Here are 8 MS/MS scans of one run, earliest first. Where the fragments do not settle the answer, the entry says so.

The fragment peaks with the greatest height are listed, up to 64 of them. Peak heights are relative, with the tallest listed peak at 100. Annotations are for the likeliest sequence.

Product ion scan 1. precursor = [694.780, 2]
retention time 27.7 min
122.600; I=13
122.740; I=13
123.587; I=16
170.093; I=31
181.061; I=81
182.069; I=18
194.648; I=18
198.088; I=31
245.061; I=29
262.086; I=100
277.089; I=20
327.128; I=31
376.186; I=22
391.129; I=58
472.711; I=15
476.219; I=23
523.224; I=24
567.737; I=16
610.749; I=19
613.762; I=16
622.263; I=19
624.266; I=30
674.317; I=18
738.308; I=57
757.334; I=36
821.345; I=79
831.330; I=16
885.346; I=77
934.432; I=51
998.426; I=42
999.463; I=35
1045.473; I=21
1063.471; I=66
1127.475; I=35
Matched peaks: 376.186: y3, 885.346: y7, 998.426: y8, 1127.475: y9, 262.086: b2, 391.129: b3, 198.088: b2-CH4SO, 245.061: b2-NH3, 327.128: b3-CH4SO
What it could be: {"NM[Oxidation]EIM[Dioxidation]NTMNDK": "20%", "NM[Oxidation]EIMNTM[Dioxidation]NDK": "20%", "something else": "60%"}
Measured neutral mass: 1387.545 Da

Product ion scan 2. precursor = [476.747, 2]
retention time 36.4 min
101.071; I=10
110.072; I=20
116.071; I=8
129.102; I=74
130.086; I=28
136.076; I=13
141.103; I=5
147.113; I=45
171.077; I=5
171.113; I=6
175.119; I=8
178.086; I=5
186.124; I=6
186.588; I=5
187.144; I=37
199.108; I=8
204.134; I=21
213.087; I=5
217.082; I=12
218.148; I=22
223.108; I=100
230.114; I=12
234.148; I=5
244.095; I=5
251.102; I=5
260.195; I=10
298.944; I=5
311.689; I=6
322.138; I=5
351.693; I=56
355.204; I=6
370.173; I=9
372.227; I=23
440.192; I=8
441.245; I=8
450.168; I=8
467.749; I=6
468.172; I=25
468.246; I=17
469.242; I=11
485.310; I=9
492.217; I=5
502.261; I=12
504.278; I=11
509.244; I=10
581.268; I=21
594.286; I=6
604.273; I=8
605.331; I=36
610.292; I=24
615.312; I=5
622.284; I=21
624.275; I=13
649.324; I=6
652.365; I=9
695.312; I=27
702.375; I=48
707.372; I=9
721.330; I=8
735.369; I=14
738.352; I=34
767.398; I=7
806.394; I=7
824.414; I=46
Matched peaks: 147.113: y1, 204.134: y2, 372.227: y4, 485.310: y5, 311.689: y6 2+, 355.204: y7 2+, 244.095: b2, 581.268: b5, 806.394: b8, 129.102: y1-H2O, 130.086: y1-NH3, 186.124: y2-H2O, 605.331: y6-NH3, 450.168: b4-H2O, 467.749: precursor-H2O 2+, 110.072: imm(H)
What it could be: {"[Formyl]-TNSHLPAGK": "80%", "T[Formyl]NSHLPAGK": "5%", "something else": "15%"}
Measured neutral mass: 951.479 Da

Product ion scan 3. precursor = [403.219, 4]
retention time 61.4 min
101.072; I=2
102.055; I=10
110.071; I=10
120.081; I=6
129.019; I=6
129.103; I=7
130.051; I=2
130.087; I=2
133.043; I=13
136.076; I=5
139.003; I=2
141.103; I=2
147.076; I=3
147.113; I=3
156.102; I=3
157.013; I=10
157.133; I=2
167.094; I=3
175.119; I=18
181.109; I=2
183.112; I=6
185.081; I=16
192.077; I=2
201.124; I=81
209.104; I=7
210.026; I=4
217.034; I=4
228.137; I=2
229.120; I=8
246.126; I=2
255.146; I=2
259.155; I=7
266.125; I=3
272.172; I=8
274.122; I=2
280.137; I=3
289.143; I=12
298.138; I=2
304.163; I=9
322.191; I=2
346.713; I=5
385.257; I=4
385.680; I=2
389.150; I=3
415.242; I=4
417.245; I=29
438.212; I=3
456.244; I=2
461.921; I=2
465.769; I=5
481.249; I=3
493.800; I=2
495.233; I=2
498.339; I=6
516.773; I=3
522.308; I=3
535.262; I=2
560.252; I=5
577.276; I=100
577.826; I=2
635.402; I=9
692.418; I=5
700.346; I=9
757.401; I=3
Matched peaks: 175.119: y1, 272.172: y2, 385.257: y3, 498.339: y4, 692.418: y5, 346.713: y5 2+, 415.242: y6 2+, 465.769: y7 2+, 522.308: y8 2+, 209.104: b2, 438.212: b4, 255.146: y2-NH3, 577.826: y9-H2O 2+, 181.109: a2, 101.072: imm(Q), 102.055: imm(E), 110.071: imm(H)
What it could be: {"AHQTELTHH[Carbamidomethyl]LLPR": "70%", "something else": "30%"}
Measured neutral mass: 1608.847 Da

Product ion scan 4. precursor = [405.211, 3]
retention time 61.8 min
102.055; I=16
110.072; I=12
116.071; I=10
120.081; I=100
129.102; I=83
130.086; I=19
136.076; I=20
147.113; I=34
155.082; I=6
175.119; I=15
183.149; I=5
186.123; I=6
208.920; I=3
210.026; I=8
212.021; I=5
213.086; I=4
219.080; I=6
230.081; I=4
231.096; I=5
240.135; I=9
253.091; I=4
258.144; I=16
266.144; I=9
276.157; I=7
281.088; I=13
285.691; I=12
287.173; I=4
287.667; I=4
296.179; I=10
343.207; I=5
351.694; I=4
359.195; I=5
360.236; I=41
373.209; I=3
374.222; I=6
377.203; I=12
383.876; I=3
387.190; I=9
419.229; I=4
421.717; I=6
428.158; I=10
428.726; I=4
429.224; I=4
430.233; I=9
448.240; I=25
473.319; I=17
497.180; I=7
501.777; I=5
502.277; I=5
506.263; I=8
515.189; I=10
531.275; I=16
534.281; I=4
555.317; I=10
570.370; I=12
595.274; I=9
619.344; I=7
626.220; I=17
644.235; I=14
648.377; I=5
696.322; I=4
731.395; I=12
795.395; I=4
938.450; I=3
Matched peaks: 147.113: y1, 276.157: y2, 377.203: y3, 448.240: y4, 595.274: y5, 795.395: y7, 419.229: b3, 506.263: b4, 619.344: b5, 129.102: y1-H2O, 130.086: y1-NH3, 258.144: y2-H2O, 359.195: y3-H2O, 430.233: y4-H2O, 531.275: y5-CH4SO, 731.395: y7-CH4SO, 383.876: precursor-CH4SO 3+, 102.055: imm(E), 120.081: imm(F)
What it could be: {"FKE[Methyl]SLM[Oxidation]ATEK": "90%"}
Mods: methylation on E3 and oxidation on M6
Share of listed intensity explained: 50%
Measured neutral mass: 1212.611 Da

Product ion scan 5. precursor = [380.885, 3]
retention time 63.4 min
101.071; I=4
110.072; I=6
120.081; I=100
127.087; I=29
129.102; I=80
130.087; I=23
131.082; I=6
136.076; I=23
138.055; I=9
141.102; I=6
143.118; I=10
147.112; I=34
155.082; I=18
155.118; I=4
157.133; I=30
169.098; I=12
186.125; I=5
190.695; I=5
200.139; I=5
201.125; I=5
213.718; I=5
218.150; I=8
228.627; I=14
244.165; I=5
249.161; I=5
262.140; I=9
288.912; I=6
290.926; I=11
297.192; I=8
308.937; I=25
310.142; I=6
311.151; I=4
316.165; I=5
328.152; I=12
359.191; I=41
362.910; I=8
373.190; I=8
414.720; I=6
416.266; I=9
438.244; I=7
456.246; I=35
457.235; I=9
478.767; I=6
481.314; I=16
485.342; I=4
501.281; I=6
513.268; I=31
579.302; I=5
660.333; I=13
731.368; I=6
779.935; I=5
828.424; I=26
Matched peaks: 147.112: y1, 262.140: y2, 359.191: y3, 456.246: y4, 228.627: y4 2+, 513.268: y5, 660.333: y6, 731.368: y7, 828.424: y8, 414.720: y8 2+, 478.767: y9 2+, 481.314: b5, 129.102: y1-H2O, 130.087: y1-NH3, 157.133: a2, 127.087: int GP-CO, 141.102: int PA-CO, 155.082: int GP, 169.098: int PA, 297.192: int KPA, 310.142: int PPD, 316.165: int PAF, 373.190: int PAFG, 120.081: imm(F)
What it could be: {"ALKPAFGPPDK": "99%"}
Mods: none
Share of listed intensity explained: 72%
Measured neutral mass: 1139.633 Da

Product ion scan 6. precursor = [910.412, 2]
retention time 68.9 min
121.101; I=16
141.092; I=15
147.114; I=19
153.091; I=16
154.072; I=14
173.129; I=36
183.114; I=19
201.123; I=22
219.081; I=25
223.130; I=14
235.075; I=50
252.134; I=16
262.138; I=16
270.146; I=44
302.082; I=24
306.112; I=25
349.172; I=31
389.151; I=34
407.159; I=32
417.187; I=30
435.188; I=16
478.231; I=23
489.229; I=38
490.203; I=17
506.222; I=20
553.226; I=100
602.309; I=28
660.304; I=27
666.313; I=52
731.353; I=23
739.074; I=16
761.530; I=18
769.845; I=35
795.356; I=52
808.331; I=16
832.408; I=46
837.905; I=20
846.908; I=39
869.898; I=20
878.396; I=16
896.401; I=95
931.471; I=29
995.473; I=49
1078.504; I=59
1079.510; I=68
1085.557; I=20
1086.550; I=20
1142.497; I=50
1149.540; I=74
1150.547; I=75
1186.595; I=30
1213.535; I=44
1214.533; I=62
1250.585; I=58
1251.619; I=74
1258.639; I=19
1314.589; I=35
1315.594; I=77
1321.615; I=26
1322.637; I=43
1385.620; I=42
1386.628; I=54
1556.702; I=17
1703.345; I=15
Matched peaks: 147.114: y1, 262.138: y2, 349.172: y3, 1142.497: y10, 1213.535: y11, 1314.589: y12, 1385.620: y13, 201.123: b2, 435.188: b4, 506.222: b5, 183.114: b2-H2O, 270.146: b3-H2O, 417.187: b4-H2O, 660.304: b7-H2O, 173.129: a2, 478.231: a5, 1214.533: y11 iso1, 1386.628: y13 iso1
What it could be: {"VTSM[Oxidation]ATAM[Dioxidation]VTELGMSDK": "45%", "VTSM[Oxidation]ATAMVTELGM[Dioxidation]SDK": "40%", "something else": "15%"}
Measured neutral mass: 1818.809 Da

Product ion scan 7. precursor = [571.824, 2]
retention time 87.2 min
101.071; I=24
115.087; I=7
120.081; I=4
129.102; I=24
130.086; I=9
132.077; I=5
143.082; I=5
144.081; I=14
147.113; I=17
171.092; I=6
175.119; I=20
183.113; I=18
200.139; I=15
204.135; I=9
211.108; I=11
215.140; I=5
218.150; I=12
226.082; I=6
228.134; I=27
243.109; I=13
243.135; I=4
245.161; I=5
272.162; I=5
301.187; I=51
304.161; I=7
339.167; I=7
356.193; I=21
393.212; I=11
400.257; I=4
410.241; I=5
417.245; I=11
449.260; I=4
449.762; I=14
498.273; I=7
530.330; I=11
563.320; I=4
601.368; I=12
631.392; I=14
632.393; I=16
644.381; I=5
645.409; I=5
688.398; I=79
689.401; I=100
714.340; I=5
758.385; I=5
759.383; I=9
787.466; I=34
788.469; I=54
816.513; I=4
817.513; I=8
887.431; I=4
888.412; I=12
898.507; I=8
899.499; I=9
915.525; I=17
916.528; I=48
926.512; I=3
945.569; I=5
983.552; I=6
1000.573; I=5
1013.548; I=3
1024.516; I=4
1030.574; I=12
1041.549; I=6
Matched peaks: no ion series assigned
What it could be: not identified
Measured neutral mass: 1141.633 Da

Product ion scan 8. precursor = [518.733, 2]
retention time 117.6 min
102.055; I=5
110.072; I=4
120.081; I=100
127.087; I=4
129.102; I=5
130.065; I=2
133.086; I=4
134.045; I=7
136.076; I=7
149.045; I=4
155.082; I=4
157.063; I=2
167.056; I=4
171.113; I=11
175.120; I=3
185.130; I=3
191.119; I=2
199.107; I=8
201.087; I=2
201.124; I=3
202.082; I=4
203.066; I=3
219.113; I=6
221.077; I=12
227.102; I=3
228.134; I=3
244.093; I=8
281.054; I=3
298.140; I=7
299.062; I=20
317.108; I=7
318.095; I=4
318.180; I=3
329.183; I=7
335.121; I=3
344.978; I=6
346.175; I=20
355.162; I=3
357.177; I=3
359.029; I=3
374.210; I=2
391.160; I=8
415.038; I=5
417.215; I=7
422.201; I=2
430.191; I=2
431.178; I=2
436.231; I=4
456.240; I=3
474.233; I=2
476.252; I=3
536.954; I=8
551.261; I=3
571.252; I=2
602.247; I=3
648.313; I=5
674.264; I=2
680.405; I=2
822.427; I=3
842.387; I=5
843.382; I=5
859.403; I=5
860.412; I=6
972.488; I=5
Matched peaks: 134.045: y1, 221.077: y2, 335.121: y3, 199.107: b2, 346.175: b3, 417.215: b4, 474.233: b5, 203.066: y2-H2O, 317.108: y3-H2O, 318.095: y3-NH3, 430.191: y4-H2O, 431.178: y4-NH3, 602.247: y6-H2O, 674.264: y7-NH3, 571.252: b6-H2O, 171.113: a2, 318.180: a3, 191.119: int FA-CO, 202.082: int NS, 219.113: int FA, 228.134: int IN, 244.093: int AGD, 357.177: int AGDI, 391.160: int FAGD, 120.081: imm(F)
What it could be: {"[Formyl]-GIFAGDINSD": "90%"}
Mods: formylation on the N-terminus
Share of listed intensity explained: 58%
Measured neutral mass: 1035.451 Da

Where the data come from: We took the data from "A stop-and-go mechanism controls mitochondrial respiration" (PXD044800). Derived from Saccharomyces cerevisiae. Mitochondria solubilised in digitonin for blue-native PAGE slices, or in Laemmli buffer for SDS-PAGE sections; in-gel tryptic digestion; nano-LC C18 reversed phase; Orbitrap Exploris 480, positive mode, data-dependent HCD MS/MS, label-free. Experimental condition: material: mitochondria. Proteins were digested with trypsin. For these measurements the instrument was Orbitrap Exploris 480.